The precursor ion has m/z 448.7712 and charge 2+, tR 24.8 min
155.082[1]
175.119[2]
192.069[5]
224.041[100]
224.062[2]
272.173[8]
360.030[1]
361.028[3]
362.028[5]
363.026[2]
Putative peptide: TSLVIAHR (prob. 60%)
Fragment assignments:
155.082[1] [?]
175.119[2] [y_1+]
192.069[5] [?]
224.041[100] [?]
224.062[2] [?]
272.173[8] [?]
360.030[1] [?]
361.028[3] [?]
362.028[5] [?]
363.026[2] [?]

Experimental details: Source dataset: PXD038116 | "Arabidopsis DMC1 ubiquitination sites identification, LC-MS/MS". The sample: organism: Arabidopsis thaliana; material: recombinant DMC1 protein purified from Escherichia coli; treatment: in vitro ubiquitination assay. Peptides were generated by digestion with trypsin. Acquired on Orbitrap Fusion Lumos.